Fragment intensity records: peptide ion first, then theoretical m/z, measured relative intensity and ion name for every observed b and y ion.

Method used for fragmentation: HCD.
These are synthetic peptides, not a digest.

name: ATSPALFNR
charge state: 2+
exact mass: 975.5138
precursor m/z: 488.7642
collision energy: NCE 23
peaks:
productMz = 173.092 y = 152 assignment = b2
productMz = 175.119 y = 9 assignment = y1
productMz = 260.124 y = 16 assignment = b3
productMz = 289.162 y = 33 assignment = y2
productMz = 310.679 y = 9 assignment = y5++
productMz = 357.177 y = 6 assignment = b4
productMz = 359.206 y = 1000 assignment = y6++
productMz = 402.722 y = 918 assignment = y7++
productMz = 428.214 y = 16 assignment = b5
productMz = 436.230 y = 174 assignment = y3
productMz = 453.246 y = 30 assignment = y8++
productMz = 541.298 y = 20 assignment = b6
productMz = 549.314 y = 135 assignment = y4
productMz = 620.352 y = 111 assignment = y5
productMz = 688.366 y = 4 assignment = b7
productMz = 717.404 y = 503 assignment = y6
productMz = 804.436 y = 308 assignment = y7
productMz = 905.484 y = 8 assignment = y8
END

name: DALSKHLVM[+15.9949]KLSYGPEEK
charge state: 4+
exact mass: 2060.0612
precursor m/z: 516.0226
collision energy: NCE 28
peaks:
productMz = 147.113 y = 21 assignment = y1
productMz = 187.071 y = 52 assignment = b2
productMz = 251.629 y = 8 assignment = y4++
productMz = 258.145 y = 16 assignment = b5++
productMz = 276.155 y = 31 assignment = y2
productMz = 280.140 y = 5 assignment = y5++
productMz = 300.155 y = 7 assignment = b3
productMz = 326.674 y = 7 assignment = b6++
productMz = 361.671 y = 6 assignment = y6++
productMz = 383.216 y = 9 assignment = b7++
productMz = 387.187 y = 5 assignment = b4
productMz = 405.198 y = 4 assignment = y3
productMz = 418.241 y = 3 assignment = b11+++
productMz = 432.751 y = 4 assignment = b8++
productMz = 447.252 y = 5 assignment = b12+++
productMz = 461.729 y = 5 assignment = y8++
productMz = 470.583 y = 12 assignment = y12+++
productMz = 501.606 y = 5 assignment = b13+++
productMz = 502.251 y = 17 assignment = y4
productMz = 515.282 y = 41 assignment = b5
productMz = 516.269 y = 1000 assignment = y13+++
productMz = 520.613 y = 4 assignment = b14+++
productMz = 552.964 y = 3 assignment = b15+++
productMz = 558.968 y = 11 assignment = y14+++
productMz = 559.272 y = 34 assignment = y5
productMz = 570.316 y = 12 assignment = b10++
productMz = 587.978 y = 121 assignment = y15+++
productMz = 595.978 y = 24 assignment = b16+++
productMz = 599.295 y = 23 assignment = y10++
productMz = 625.673 y = 192 assignment = y16+++
productMz = 626.858 y = 6 assignment = b11++
productMz = 638.992 y = 6 assignment = b17+++
productMz = 648.829 y = 23 assignment = y11++
productMz = 649.352 y = 28 assignment = y17+++
productMz = 652.341 y = 15 assignment = b6
productMz = 705.371 y = 9 assignment = y12++
productMz = 722.336 y = 20 assignment = y6
productMz = 765.425 y = 4 assignment = b7
productMz = 773.900 y = 17 assignment = y13++
productMz = 780.416 y = 8 assignment = b14++
productMz = 809.368 y = 27 assignment = y7
productMz = 881.464 y = 4 assignment = y15++
productMz = 922.452 y = 8 assignment = y8
END

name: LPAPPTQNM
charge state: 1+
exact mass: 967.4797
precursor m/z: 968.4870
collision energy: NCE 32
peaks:
productMz = 211.144 y = 23 assignment = b2
productMz = 264.101 y = 10 assignment = y2
productMz = 282.181 y = 17 assignment = b3
productMz = 379.234 y = 35 assignment = b4
productMz = 392.160 y = 10 assignment = y3
productMz = 577.334 y = 12 assignment = b6
productMz = 590.260 y = 85 assignment = y5
productMz = 687.313 y = 1000 assignment = y6
productMz = 705.393 y = 30 assignment = b7
productMz = 758.350 y = 39 assignment = y7
productMz = 819.436 y = 9 assignment = b8
productMz = 855.403 y = 29 assignment = y8
END

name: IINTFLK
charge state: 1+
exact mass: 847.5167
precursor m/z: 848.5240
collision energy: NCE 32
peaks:
productMz = 341.218 y = 388 assignment = b3
productMz = 407.265 y = 616 assignment = y3
productMz = 442.266 y = 342 assignment = b4
productMz = 589.334 y = 590 assignment = b5
productMz = 622.356 y = 1000 assignment = y5
productMz = 735.440 y = 292 assignment = y6
END

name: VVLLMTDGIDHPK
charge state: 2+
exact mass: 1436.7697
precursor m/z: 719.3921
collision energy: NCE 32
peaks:
productMz = 147.113 y = 80 assignment = y1
productMz = 199.144 y = 1000 assignment = b2
productMz = 244.166 y = 223 assignment = y2
productMz = 312.228 y = 765 assignment = b3
productMz = 381.224 y = 222 assignment = y3
productMz = 425.312 y = 151 assignment = b4
productMz = 441.719 y = 15 assignment = y8++
productMz = 496.251 y = 107 assignment = y4
productMz = 507.240 y = 91 assignment = y9++
productMz = 556.353 y = 20 assignment = b5
productMz = 563.782 y = 73 assignment = y10++
productMz = 609.336 y = 21 assignment = y5
productMz = 620.324 y = 83 assignment = y11++
productMz = 666.357 y = 280 assignment = y6
productMz = 669.858 y = 14 assignment = y12++
productMz = 781.384 y = 234 assignment = y7
productMz = 882.432 y = 542 assignment = y8
productMz = 1013.472 y = 688 assignment = y9
productMz = 1126.556 y = 385 assignment = y10
productMz = 1194.619 y = 18 assignment = b11
productMz = 1239.640 y = 261 assignment = y11
productMz = 1338.709 y = 10 assignment = y12
END

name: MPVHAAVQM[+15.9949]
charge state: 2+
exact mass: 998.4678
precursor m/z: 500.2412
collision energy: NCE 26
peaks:
productMz = 166.053 y = 1000 assignment = y1
productMz = 294.112 y = 283 assignment = y2
productMz = 304.155 y = 24 assignment = b6++
productMz = 328.169 y = 29 assignment = b3
productMz = 353.689 y = 58 assignment = b7++
productMz = 393.180 y = 82 assignment = y3
productMz = 417.718 y = 118 assignment = b8++
productMz = 434.721 y = 85 assignment = y8++
productMz = 465.228 y = 55 assignment = b4
productMz = 536.265 y = 106 assignment = b5
productMz = 607.302 y = 323 assignment = b6
productMz = 672.313 y = 36 assignment = y6
productMz = 706.370 y = 793 assignment = b7
productMz = 771.382 y = 46 assignment = y7
productMz = 834.429 y = 793 assignment = b8
productMz = 868.435 y = 210 assignment = y8
END

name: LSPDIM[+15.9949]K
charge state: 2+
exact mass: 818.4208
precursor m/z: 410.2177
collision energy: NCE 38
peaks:
productMz = 147.113 y = 258 assignment = y1
productMz = 201.123 y = 516 assignment = b2
productMz = 294.148 y = 1000 assignment = y2
productMz = 298.176 y = 184 assignment = b3
productMz = 310.160 y = 589 assignment = y5++
productMz = 407.232 y = 515 assignment = y3
productMz = 413.203 y = 70 assignment = b4
productMz = 522.259 y = 547 assignment = y4
productMz = 619.312 y = 392 assignment = y5
productMz = 706.344 y = 69 assignment = y6
END

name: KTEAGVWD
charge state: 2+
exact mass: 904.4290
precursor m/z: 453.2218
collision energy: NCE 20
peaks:
productMz = 134.045 y = 354 assignment = y1
productMz = 230.150 y = 13 assignment = b2
productMz = 293.663 y = 5 assignment = b6++
productMz = 320.124 y = 447 assignment = y2
productMz = 359.193 y = 31 assignment = b3
productMz = 386.703 y = 163 assignment = b7++
productMz = 419.193 y = 7 assignment = y3
productMz = 430.230 y = 59 assignment = b4
productMz = 476.214 y = 11 assignment = y4
productMz = 487.251 y = 36 assignment = b5
productMz = 547.251 y = 13 assignment = y5
productMz = 586.320 y = 1000 assignment = b6
productMz = 676.294 y = 5 assignment = y6
productMz = 772.399 y = 362 assignment = b7
END

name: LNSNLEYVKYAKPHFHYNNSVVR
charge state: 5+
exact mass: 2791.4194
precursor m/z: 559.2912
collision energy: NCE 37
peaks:
productMz = 175.119 y = 481 assignment = y1
productMz = 228.134 y = 395 assignment = b2
productMz = 274.187 y = 402 assignment = y2
productMz = 315.166 y = 118 assignment = b3
productMz = 373.256 y = 352 assignment = y3
productMz = 457.230 y = 83 assignment = y11+++
productMz = 460.288 y = 369 assignment = y4
productMz = 494.752 y = 260 assignment = y8++
productMz = 568.286 y = 199 assignment = y9++
productMz = 574.331 y = 358 assignment = y5
productMz = 577.962 y = 103 assignment = y14+++
productMz = 620.660 y = 129 assignment = y15+++
productMz = 636.815 y = 277 assignment = y10++
productMz = 671.336 y = 97 assignment = b6
productMz = 685.342 y = 1000 assignment = y11++
productMz = 688.374 y = 487 assignment = y6
productMz = 702.358 y = 76 assignment = b17+++
productMz = 749.389 y = 236 assignment = y12++
productMz = 751.052 y = 80 assignment = y18+++
productMz = 784.908 y = 306 assignment = y13++
productMz = 788.746 y = 103 assignment = y19+++
productMz = 851.437 y = 614 assignment = y7
productMz = 866.439 y = 591 assignment = y14++
productMz = 930.487 y = 342 assignment = y15++
productMz = 971.502 y = 74 assignment = b16++
productMz = 980.021 y = 170 assignment = y16++
productMz = 988.496 y = 583 assignment = y8
productMz = 1061.553 y = 82 assignment = y17++
productMz = 1135.564 y = 309 assignment = y9
productMz = 1272.623 y = 65 assignment = y10
productMz = 1369.676 y = 350 assignment = y11
END

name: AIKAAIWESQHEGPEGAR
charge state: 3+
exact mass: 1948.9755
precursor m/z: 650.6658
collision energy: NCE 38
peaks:
productMz = 175.119 y = 256 assignment = y1
productMz = 185.128 y = 113 assignment = b2
productMz = 246.156 y = 18 assignment = y2
productMz = 303.178 y = 290 assignment = y3
productMz = 313.223 y = 30 assignment = b3
productMz = 384.261 y = 285 assignment = b4
productMz = 426.702 y = 194 assignment = y8++
productMz = 432.220 y = 13 assignment = y4
productMz = 442.255 y = 59 assignment = b8++
productMz = 455.298 y = 72 assignment = b5
productMz = 529.273 y = 185 assignment = y5
productMz = 534.247 y = 123 assignment = y10++
productMz = 568.382 y = 23 assignment = b6
productMz = 586.294 y = 1000 assignment = y6
productMz = 598.768 y = 84 assignment = y11++
productMz = 691.808 y = 278 assignment = y12++
productMz = 715.337 y = 569 assignment = y7
productMz = 748.350 y = 74 assignment = y13++
productMz = 783.868 y = 85 assignment = y14++
productMz = 819.387 y = 84 assignment = y15++
productMz = 852.396 y = 521 assignment = y8
productMz = 883.434 y = 48 assignment = y16++
productMz = 980.454 y = 113 assignment = y9
productMz = 1067.486 y = 394 assignment = y10
productMz = 1196.529 y = 265 assignment = y11
productMz = 1382.608 y = 218 assignment = y12
END

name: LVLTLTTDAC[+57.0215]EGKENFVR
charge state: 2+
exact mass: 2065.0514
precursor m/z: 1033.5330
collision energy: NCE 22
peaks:
productMz = 175.119 y = 365 assignment = y1
productMz = 427.292 y = 250 assignment = b4
productMz = 540.376 y = 274 assignment = b5
productMz = 641.423 y = 190 assignment = b6
productMz = 664.341 y = 246 assignment = y5
productMz = 820.391 y = 264 assignment = y14++
productMz = 849.458 y = 401 assignment = y7
productMz = 857.498 y = 565 assignment = b8
productMz = 870.915 y = 565 assignment = y15++
productMz = 927.457 y = 1000 assignment = y16++
productMz = 1138.531 y = 211 assignment = y9
productMz = 1209.568 y = 651 assignment = y10
productMz = 1324.595 y = 210 assignment = y11
productMz = 1425.643 y = 482 assignment = y12
productMz = 1526.690 y = 583 assignment = y13
productMz = 1639.774 y = 207 assignment = y14
productMz = 1891.947 y = 289 assignment = b17
END

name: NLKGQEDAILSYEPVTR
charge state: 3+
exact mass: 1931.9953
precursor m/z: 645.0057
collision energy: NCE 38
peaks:
productMz = 175.119 y = 240 assignment = y1
productMz = 228.134 y = 93 assignment = b2
productMz = 236.648 y = 37 assignment = y4++
productMz = 276.167 y = 84 assignment = y2
productMz = 356.229 y = 32 assignment = b3
productMz = 375.235 y = 55 assignment = y3
productMz = 393.193 y = 98 assignment = b7++
productMz = 413.251 y = 20 assignment = b4
productMz = 428.712 y = 58 assignment = b8++
productMz = 472.288 y = 1000 assignment = y4
productMz = 541.309 y = 49 assignment = b5
productMz = 601.330 y = 273 assignment = y5
productMz = 670.352 y = 43 assignment = b6
productMz = 764.394 y = 423 assignment = y6
productMz = 785.379 y = 160 assignment = b7
productMz = 851.426 y = 948 assignment = y7
productMz = 853.441 y = 52 assignment = y15++
productMz = 856.416 y = 429 assignment = b8
productMz = 964.510 y = 516 assignment = y8
productMz = 969.500 y = 155 assignment = b9
productMz = 1077.594 y = 37 assignment = y9
END

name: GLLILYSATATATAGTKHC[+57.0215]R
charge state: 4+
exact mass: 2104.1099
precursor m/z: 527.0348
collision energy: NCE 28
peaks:
productMz = 171.113 y = 587 assignment = b2
productMz = 175.119 y = 338 assignment = y1
productMz = 284.197 y = 602 assignment = b3
productMz = 397.281 y = 283 assignment = b4
productMz = 415.208 y = 77 assignment = y7++
productMz = 465.732 y = 431 assignment = y8++
productMz = 472.209 y = 95 assignment = y3
productMz = 501.251 y = 262 assignment = y9++
productMz = 551.775 y = 944 assignment = y10++
productMz = 587.293 y = 735 assignment = y11++
productMz = 600.303 y = 199 assignment = y4
productMz = 637.817 y = 627 assignment = y12++
productMz = 673.336 y = 410 assignment = y13++
productMz = 716.852 y = 1000 assignment = y14++
productMz = 758.373 y = 216 assignment = y6
productMz = 798.383 y = 670 assignment = y15++
productMz = 829.410 y = 78 assignment = y7
productMz = 854.925 y = 315 assignment = y16++
productMz = 930.457 y = 95 assignment = y8
END